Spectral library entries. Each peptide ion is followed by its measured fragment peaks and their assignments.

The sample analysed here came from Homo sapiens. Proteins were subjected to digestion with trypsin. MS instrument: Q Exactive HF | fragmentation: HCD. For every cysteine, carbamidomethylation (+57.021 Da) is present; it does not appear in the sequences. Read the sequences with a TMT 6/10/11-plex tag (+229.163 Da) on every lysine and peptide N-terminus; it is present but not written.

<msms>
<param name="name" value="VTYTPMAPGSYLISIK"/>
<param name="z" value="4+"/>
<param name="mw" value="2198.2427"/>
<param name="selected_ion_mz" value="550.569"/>
<x>110.072 120.081 136.076 153.102 155.082 173.129 173.150 201.106 201.123 214.118 222.157 223.108 224.103 229.101 230.170 230.177 242.114 249.098 249.159 251.103 300.138 301.244 329.238 338.697 359.171 362.182 375.272 376.275 377.182 384.297 386.260 387.167 387.224 405.177 412.275 430.286 471.319 481.313 489.360 490.266 497.380 500.250 518.262 565.355 573.290 575.339 576.278 576.392 584.404 593.350 594.396 594.433 650.372 666.403 676.387 689.476 694.398 704.308 719.365 802.560 894.495 922.492 965.536 993.528</x>
<I>7 11 66 9 28 20 6 13 5 6 4 5 41 14 45 13 30 9 4 5 12 13 23 9 14 6 5 94 18 10 7 14 6 14 7 44 8 5 37 15 4 4 10 17 6 10 11 100 6 49 6 5 18 13 38 27 83 4 8 9 7 23 6 29</I>
<ann>"" "" "imm Y" "" "internal PG" "internal IS-28" "" "internal PM-28" "internal IS" "" "" "internal SY-28" "internal PGS-18" "internal PM" "intact tag" "" "internal PGS" "" "" "internal SY" "internal PMA" "a1" "b1" "" "" "" "" "y1" "" "" "" "" "" "internal PGSY" "b2-18" "b2" "" "" "y2" "" "" "" "internal PGSYL" "a3" "" "b3-18" "" "y3" "" "b3" "" "" "" "a4" "b4-18" "y4" "b4" "" "" "y5" "a6" "b6" "a7" "b7"</ann>
</msms>
Est. probability: 99%

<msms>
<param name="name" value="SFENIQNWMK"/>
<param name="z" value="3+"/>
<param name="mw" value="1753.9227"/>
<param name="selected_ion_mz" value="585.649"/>
<x>110.072 120.081 132.081 133.043 136.076 159.092 170.060 173.150 176.166 183.113 186.153 188.166 225.098 226.082 230.170 230.177 273.135 315.266 317.202 322.713 331.218 343.262 376.276 384.297 386.260 412.282 436.276 444.302 447.313 456.338 464.271 499.323 505.318 507.316 543.371 559.351 565.319 593.314 604.387 612.407 644.418 662.335 679.361 689.347 690.328 693.396 707.356 713.439 717.471 731.450 744.429 787.460 790.412 792.446 800.472 807.439 820.440 828.497 863.487 891.481 918.469 948.499 1012.619 1062.541</x>
<I>13 43 8 6 8 41 5 5 10 4 4 8 4 7 62 82 5 19 19 5 4 17 78 26 4 8 9 14 4 4 31 4 24 56 24 4 11 53 16 4 9 6 21 4 4 14 100 7 6 5 4 4 5 12 11 12 14 32 5 8 4 7 12 4</I>
<ann>"" "imm F" "" "" "" "imm W" "" "" "" "" "" "" "" "" "intact tag" "" "" "" "b1" "" "" "" "y1" "" "" "" "a2" "" "" "" "b2" "" "" "y2" "" "" "a3" "b3" "" "" "" "" "a4" "b4-18" "b4-17" "y3" "b4" "" "" "" "" "" "y4-17" "a5" "" "y4" "b5" "" "" "" "y5-17" "b6" "" "b7"</ann>
</msms>
Est. probability: 99%

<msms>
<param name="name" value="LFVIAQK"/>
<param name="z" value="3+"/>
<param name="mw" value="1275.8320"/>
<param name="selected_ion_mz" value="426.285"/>
<x>110.072 120.081 122.579 157.134 159.092 173.150 175.119 175.156 176.166 183.076 185.128 186.153 188.160 200.103 208.494 208.500 229.167 230.170 230.177 243.666 244.158 248.181 269.821 271.163 285.815 287.831 308.808 313.243 315.259 318.792 325.811 331.254 336.803 342.270 343.254 360.281 375.272 376.276 384.296 386.260 398.297 400.277 404.187 446.333 456.342 462.328 471.328 486.324 487.308 489.320 489.338 490.323 504.334 528.340 531.363 540.335 542.365 558.345 561.397 575.372 588.388 589.391 603.412 702.475</x>
<I>5 18 1 3 2 4 2 2 1 2 2 4 1 1 2 6 2 63 12 7 6 3 1 2 2 2 2 2 21 1 6 2 3 2 61 2 2 54 4 1 2 2 1 1 4 13 3 2 21 3 2 100 23 2 1 3 1 3 19 27 1 61 2 9</I>
<ann>"" "imm F" "" "internal IA-28" "" "" "" "" "" "" "internal IA" "" "" "internal AQ" "" "" "" "intact tag" "" "" "y2-17^2+" "" "" "" "" "" "" "" "a1" "" "" "" "" "" "b1" "" "" "y1" "" "" "" "" "" "" "" "a2" "" "y2-18" "y2-17" "" "" "b2" "y2" "" "" "" "" "y3-17" "a3" "y3" "" "b3" "" "b4"</ann>
</msms>
Est. probability: 98%